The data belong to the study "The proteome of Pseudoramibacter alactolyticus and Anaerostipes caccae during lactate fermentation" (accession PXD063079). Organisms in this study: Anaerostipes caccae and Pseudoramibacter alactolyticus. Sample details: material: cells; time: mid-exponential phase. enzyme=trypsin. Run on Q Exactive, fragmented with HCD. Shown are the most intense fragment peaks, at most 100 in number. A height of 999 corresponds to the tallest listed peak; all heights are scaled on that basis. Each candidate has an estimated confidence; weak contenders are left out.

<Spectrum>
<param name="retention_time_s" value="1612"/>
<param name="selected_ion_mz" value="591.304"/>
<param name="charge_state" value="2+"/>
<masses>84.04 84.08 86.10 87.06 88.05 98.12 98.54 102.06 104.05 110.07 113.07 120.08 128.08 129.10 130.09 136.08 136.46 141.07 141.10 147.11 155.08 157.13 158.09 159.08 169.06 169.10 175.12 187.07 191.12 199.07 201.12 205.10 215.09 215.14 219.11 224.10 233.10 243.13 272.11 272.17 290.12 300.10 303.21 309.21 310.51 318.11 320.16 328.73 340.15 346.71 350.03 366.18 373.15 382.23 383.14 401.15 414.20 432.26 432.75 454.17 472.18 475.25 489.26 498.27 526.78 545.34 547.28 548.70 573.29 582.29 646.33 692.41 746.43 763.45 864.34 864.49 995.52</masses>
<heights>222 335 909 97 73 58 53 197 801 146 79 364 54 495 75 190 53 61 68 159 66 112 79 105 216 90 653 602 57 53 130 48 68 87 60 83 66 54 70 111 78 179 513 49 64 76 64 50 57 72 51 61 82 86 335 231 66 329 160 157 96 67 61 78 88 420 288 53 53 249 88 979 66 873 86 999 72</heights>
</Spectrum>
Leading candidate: EGMTAFLEKR
Conf.: 99%
Other contenders: nothing close
Modified residues: none | Elemental formula: C51H84N14O16S | Theoretical neutral mass: 1180.5910 Da | Bond coverage: 9 of 9 | Neutral mass: 1180.593 Da | Order not fixed by the main ion series: none
Identified fragments: 84.04 immonium E-H2O, 84.08 immonium K-NH3, 86.10 immonium L/I, 102.06 a1, 104.05 immonium M, 120.08 immonium F, 158.09 y1-NH3, 159.08 a2, 169.06 b2-H2O, 175.12 y1, 187.07 b2, 191.12 int. AF-CO, 205.10 int. MT-CO, 215.09 int. MT-H2O, 215.14 int. LE-CO, 219.11 int. AF, 233.10 int. MT, 243.13 int. LE, 290.12 a3, 300.10 b3-H2O, 303.21 y2, 318.11 b3, 320.16 int. TAF, 346.71 y5^2, 382.23 y6^2, 401.15 b4-H2O, 432.26 y3, 432.75 y7^2, 472.18 b5-H2O, 489.26 y8-H2O^2, 498.27 y8^2, 526.78 y9^2, 545.34 y4, 582.29 precursor-H2O^2, 692.41 y5, 746.43 y6-NH3, 763.45 y6, 864.49 y7, 995.52 y8